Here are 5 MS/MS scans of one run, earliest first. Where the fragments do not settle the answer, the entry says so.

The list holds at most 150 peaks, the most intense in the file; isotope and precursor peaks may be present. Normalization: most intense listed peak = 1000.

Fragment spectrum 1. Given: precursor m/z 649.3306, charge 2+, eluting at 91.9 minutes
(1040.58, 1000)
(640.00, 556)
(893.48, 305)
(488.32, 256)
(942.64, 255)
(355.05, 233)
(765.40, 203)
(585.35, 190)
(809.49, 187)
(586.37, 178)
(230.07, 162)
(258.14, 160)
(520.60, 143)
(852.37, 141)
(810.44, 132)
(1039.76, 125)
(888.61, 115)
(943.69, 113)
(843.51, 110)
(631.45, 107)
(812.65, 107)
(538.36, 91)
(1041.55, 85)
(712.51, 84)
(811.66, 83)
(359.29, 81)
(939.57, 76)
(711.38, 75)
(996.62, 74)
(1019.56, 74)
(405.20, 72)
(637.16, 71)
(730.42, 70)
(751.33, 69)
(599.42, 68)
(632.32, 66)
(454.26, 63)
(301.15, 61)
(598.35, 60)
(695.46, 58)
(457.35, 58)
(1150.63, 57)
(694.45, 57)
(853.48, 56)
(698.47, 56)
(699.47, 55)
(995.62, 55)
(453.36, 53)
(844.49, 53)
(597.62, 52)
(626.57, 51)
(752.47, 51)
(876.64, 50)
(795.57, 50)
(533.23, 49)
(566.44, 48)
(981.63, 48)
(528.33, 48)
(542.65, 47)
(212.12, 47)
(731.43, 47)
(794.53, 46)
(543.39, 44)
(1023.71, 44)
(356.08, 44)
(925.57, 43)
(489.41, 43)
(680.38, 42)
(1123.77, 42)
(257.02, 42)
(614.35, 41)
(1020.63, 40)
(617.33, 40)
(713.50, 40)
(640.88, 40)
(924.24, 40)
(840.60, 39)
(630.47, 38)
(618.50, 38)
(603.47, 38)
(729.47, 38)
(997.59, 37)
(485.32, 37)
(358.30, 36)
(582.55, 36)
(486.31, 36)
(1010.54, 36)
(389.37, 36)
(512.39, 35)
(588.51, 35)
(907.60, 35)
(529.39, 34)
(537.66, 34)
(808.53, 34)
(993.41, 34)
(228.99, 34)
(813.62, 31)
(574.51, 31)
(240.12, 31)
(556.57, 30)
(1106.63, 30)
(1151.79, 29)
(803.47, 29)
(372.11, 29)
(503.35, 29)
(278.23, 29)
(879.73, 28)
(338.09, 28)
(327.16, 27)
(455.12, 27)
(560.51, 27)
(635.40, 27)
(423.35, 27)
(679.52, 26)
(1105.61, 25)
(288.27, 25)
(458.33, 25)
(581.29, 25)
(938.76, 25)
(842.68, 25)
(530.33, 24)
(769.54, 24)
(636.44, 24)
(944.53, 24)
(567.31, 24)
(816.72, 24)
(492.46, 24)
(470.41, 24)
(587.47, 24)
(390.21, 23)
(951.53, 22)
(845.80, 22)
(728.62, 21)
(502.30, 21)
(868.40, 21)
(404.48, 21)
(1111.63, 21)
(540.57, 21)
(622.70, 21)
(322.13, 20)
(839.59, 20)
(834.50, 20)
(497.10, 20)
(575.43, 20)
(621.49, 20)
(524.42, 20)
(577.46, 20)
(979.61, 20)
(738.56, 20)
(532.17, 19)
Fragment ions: 288.27 -> y2 +LR; 359.29 -> y3 +A; 488.32 -> y4 +E; 765.40 -> y6 +NY; 893.48 -> y7 +Q; 1040.58 -> y8 +F; 258.14 -> b2 +[Carbamidomethyl]-SL; 405.20 -> b3 +F; 533.23 -> b4 +Q; 810.44 -> b6 +NY; 1010.54 -> b8 +EA; 240.12 -> b2-H2O; 1105.61 -> b9-H2O; 230.07 -> a2; 640.00 -> parent-H2O^2+; 489.41 -> y4 isotope; 1041.55 -> y8 isotope
Leading candidate: [Carbamidomethyl]-SLFQNYEALR (low, 55%)

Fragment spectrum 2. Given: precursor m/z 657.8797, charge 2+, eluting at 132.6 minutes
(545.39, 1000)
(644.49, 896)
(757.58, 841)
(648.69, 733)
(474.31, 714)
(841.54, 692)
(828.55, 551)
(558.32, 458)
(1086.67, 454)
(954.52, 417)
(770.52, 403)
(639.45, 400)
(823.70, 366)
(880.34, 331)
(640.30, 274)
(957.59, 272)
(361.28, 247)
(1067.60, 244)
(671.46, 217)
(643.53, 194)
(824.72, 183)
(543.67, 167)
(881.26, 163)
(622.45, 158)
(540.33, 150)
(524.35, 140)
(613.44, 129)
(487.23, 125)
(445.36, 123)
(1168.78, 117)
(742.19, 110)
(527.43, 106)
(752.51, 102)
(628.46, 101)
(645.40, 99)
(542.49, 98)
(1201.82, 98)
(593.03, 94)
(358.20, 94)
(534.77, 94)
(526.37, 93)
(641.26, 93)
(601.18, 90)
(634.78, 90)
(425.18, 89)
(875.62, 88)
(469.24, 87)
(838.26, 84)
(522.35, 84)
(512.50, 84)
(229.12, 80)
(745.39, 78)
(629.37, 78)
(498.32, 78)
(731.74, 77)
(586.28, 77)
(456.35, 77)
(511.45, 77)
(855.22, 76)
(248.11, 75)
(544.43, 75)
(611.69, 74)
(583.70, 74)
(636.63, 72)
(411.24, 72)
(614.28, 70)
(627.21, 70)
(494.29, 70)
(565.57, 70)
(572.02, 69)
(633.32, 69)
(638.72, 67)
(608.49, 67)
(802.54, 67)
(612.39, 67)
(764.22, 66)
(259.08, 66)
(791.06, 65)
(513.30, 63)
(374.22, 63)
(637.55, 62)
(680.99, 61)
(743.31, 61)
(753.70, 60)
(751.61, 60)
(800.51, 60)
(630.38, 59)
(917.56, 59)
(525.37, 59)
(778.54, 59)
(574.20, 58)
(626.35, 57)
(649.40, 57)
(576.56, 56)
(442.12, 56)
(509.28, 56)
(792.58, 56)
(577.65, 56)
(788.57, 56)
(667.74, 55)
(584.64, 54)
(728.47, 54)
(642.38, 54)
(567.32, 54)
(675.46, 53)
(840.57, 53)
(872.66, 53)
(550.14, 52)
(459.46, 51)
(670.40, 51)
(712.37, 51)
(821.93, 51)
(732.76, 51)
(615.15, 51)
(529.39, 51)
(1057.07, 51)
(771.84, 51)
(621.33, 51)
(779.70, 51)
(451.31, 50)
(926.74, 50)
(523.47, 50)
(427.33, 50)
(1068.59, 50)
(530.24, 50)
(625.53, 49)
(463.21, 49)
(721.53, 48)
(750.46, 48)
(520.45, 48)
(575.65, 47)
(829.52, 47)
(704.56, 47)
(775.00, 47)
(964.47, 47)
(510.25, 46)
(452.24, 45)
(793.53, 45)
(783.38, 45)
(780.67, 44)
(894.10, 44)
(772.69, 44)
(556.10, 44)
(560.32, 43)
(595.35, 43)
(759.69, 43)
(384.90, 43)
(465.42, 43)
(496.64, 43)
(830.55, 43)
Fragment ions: 248.11 -> y2 +TK; 361.28 -> y3 +L; 474.31 -> y4 +I; 545.39 -> y5 +A; 644.49 -> y6 +V; 757.58 -> y7 +L; 828.55 -> y8 +A; 957.59 -> y9 +E; 1086.67 -> y10 +E; 1201.82 -> y11 +D; 229.12 -> b2 +LD; 358.20 -> b3 +E; 487.23 -> b4 +E; 558.32 -> b5 +A; 671.46 -> b6 +L; 770.52 -> b7 +V; 841.54 -> b8 +A; 954.52 -> b9 +I; 1067.60 -> b10 +L; 1168.78 -> b11 +T; 456.35 -> y4-H2O; 527.43 -> y5-H2O; 469.24 -> b4-H2O; 540.33 -> b5-H2O; 752.51 -> b7-H2O; 648.69 -> parent-H2O^2+; 645.40 -> y6 isotope; 753.70 -> b7-H2O isotope; 829.52 -> y8 isotope
Leading candidate: LDEEALVAILTK (high, 99%)
Modified residues: none
Monoisotopic mass: 1313.7442 Da
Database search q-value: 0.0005
Taxon: Bacillus subtilis
Stretches of unproven order: none

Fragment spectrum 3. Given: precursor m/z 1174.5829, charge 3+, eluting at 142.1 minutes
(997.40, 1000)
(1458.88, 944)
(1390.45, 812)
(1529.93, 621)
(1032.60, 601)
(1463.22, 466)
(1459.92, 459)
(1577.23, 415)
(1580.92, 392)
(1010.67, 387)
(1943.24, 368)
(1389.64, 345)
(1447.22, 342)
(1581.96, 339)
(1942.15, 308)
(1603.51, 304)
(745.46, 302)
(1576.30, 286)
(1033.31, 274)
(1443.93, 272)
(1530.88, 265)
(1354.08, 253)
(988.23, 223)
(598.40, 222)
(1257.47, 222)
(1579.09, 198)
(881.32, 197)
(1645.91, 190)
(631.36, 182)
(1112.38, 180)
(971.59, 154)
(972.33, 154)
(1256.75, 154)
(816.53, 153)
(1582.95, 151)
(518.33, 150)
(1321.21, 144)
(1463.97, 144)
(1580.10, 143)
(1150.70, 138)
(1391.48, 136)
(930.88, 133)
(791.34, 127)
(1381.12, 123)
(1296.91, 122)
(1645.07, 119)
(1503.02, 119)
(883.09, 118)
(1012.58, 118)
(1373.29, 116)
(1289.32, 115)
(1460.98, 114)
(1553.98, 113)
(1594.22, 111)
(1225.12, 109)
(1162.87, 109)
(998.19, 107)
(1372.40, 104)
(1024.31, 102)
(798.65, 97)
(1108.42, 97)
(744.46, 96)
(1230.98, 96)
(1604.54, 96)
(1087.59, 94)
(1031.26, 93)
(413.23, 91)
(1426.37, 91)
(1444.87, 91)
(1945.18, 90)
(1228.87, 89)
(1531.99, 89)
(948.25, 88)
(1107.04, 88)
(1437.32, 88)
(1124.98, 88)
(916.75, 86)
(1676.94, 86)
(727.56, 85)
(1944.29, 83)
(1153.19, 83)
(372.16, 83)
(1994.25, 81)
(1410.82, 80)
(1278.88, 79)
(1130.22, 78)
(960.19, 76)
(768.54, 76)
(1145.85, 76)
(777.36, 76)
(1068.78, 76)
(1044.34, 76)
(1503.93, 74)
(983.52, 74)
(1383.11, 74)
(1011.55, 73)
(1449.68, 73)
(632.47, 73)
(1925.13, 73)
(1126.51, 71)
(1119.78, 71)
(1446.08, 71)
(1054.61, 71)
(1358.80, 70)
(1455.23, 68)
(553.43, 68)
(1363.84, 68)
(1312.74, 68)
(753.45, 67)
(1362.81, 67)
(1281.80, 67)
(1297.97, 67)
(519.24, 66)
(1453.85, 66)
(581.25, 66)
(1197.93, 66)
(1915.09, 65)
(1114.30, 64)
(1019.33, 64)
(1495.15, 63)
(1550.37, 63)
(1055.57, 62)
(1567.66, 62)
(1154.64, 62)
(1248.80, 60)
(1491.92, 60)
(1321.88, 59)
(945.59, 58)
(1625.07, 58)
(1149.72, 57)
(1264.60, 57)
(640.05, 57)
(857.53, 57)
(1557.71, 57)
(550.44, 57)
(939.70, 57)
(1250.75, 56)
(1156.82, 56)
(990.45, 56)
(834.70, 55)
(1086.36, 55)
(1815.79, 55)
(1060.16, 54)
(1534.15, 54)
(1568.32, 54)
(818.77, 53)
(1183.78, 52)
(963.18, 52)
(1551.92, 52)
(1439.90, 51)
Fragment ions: 372.16 -> y3 +PQK; 598.40 -> y5 +PE; 745.46 -> y6 +F; 816.53 -> y7 +A; 945.59 -> y8 +E; 1145.85 -> y10 +TV; 1458.88 -> y13 +PSE; 1529.93 -> y14 +A; 1645.07 -> y15 +D; 1942.15 -> y18 +PSL; 971.59 -> y18^2+; 1321.21 -> y24^2+; 518.33 -> b4; 631.36 -> b5 +L; 744.46 -> b6 +L; 1010.67 -> b8 +HE; 1296.91 -> b11 +GTQ; 1443.93 -> b12 +F; 1580.92 -> b13 +H; 791.34 -> b13^2+; 883.09 -> b15^2+ +PS; 939.70 -> b16^2+ +L; 997.40 -> b17^2+ +D; 1032.60 -> b18^2+ +A; 1124.98 -> b20^2+ +PS; 1289.32 -> b23^2+ +ETV; 1354.08 -> b24^2+ +E; 798.65 -> y7-H2O; 1031.26 -> y19-H2O^2+; 1150.70 -> b10-H2O; 1278.88 -> b11-H2O; 988.23 -> b17-H2O^2+; 1256.75 -> y23^2+ or y11-H2O; 1389.64 -> b25^2+ or y25^2+; 519.24 -> b4 isotope; 632.47 -> b5 isotope; 1011.55 -> b8 isotope; 1297.97 -> b11 isotope; 1444.87 -> b12 isotope; 1459.92 -> y13 isotope; 1530.88 -> y14 isotope; 1581.96 -> b13 isotope; 1943.24 -> y18 isotope
Leading candidate: [Carbamidomethyl]-IFAELLHEGTQFHPSLDAPSETVEAFPEPQK (medium, 70%)

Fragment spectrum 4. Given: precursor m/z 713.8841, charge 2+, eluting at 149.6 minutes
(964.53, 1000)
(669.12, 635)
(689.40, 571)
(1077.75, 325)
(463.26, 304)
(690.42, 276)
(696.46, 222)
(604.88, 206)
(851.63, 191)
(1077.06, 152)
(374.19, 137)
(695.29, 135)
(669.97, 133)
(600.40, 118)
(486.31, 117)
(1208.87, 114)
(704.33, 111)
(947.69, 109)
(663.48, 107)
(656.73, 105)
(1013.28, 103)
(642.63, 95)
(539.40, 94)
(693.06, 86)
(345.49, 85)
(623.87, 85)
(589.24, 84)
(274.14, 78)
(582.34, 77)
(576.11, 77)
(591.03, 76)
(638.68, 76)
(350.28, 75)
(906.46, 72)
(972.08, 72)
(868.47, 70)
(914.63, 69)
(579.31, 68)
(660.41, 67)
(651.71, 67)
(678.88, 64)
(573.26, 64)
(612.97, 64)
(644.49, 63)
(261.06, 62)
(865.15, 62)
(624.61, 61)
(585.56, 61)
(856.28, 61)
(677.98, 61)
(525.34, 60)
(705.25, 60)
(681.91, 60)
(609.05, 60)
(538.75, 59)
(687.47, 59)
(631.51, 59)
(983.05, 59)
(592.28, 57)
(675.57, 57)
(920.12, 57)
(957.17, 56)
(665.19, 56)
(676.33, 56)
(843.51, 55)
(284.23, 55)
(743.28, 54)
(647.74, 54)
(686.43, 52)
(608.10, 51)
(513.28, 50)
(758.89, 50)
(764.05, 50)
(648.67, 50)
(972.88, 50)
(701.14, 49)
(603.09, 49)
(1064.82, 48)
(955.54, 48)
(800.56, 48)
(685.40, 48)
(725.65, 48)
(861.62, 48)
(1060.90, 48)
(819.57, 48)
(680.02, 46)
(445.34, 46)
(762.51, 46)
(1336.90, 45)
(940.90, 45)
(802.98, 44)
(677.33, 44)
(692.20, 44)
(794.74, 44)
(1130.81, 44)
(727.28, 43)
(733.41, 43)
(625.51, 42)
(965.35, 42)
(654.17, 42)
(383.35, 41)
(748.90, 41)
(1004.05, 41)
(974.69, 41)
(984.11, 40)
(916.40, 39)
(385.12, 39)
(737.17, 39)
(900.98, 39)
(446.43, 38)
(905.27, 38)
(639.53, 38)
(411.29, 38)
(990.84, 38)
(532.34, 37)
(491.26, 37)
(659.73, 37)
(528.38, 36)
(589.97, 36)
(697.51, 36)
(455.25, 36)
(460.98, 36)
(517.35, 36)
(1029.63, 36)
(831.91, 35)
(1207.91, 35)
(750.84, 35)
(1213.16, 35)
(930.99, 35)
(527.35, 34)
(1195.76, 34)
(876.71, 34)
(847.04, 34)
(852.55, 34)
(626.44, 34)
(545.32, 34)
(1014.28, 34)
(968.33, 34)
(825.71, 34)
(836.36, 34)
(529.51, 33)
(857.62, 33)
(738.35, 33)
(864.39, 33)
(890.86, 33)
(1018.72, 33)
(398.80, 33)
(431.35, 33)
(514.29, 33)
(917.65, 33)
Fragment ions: 350.28 -> y3 +MEA; 463.26 -> y4 +L; 689.40 -> y6 +LI; 914.63 -> y8 +PQ; 1029.63 -> y9 +D; 284.23 -> b2 +[Carbamidomethyl]-LL; 513.28 -> b4 +ND; 851.63 -> b7 +PQL; 964.53 -> b8 +I; 1077.75 -> b9 +L; 1208.87 -> b10 +M; 947.69 -> b8-NH3; 690.42 -> y6 isotope; 852.55 -> b7 isotope; 965.35 -> b8 isotope
Leading candidate: [Carbamidomethyl]-LLNDPQLILMEA (medium, 70%)

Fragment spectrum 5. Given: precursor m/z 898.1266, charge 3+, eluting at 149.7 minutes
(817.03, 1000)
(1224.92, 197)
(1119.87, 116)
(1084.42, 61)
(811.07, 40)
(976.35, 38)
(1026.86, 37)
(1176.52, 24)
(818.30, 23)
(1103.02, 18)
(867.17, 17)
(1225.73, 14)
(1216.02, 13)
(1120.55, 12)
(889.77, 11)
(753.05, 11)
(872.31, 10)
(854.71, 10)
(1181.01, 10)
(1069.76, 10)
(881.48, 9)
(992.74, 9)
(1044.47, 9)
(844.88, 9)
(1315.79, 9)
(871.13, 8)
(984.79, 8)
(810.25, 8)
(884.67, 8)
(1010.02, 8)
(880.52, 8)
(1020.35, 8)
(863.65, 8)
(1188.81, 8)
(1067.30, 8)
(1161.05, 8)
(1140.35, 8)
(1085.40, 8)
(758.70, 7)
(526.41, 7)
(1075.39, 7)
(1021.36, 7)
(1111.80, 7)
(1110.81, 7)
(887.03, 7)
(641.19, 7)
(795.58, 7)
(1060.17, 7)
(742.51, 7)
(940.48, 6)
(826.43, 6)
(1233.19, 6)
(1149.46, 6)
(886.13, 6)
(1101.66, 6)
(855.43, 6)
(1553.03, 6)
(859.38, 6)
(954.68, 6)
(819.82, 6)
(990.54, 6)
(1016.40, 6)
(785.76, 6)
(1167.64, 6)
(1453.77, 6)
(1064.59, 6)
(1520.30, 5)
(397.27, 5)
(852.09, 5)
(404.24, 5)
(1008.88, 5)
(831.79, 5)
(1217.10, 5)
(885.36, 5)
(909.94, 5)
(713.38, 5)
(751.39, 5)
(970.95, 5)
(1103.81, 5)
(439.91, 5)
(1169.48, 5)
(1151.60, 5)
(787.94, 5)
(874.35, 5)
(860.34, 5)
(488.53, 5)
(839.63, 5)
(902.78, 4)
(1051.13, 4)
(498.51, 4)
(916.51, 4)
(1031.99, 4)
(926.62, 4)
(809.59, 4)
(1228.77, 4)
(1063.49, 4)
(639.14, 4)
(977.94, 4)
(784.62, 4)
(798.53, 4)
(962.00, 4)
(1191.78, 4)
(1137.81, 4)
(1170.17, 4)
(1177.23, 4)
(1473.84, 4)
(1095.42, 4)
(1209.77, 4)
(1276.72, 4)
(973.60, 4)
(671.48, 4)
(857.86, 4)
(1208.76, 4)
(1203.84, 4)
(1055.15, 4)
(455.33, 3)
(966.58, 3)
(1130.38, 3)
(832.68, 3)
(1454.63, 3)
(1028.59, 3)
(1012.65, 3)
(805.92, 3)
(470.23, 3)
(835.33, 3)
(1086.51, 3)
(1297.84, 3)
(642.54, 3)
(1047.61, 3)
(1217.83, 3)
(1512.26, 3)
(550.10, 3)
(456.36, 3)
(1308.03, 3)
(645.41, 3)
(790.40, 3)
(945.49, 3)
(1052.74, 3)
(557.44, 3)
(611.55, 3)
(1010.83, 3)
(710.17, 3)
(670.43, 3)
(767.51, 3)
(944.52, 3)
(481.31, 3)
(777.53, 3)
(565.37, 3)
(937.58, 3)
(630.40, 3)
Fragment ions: 1026.86 -> y19^2+; 1084.42 -> y20^2+ +D; 1119.87 -> y21^2+ +A; 1176.52 -> y22^2+ +L; 817.03 -> y23^3+ +P; 1224.92 -> y23^2+ or b23^2+
Leading candidate: MLPLADTFADIGATIADNFQTNKPK (fairly high, 90%)
Modified residues: none
Monoisotopic mass: 2691.3578 Da
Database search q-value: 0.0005
Taxon: Bacillus subtilis
Stretches of unproven order: M1-L2, T7-K25

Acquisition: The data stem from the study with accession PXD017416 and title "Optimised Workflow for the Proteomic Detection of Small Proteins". In terms of species, the sample is from Bacillus subtilis subsp. subtilis str. 168. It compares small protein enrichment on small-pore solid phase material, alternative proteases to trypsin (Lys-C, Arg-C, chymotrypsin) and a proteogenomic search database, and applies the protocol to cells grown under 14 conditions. Recorded for this sample: strain: 168 trp+; material: cells; extract: trypsin digest; method: LTQ Orbitrap Elite, CID. The proteins underwent trypsin digestion. Method used for fragmentation: CID. Expect fragment mass errors of up to 0.5 m/z.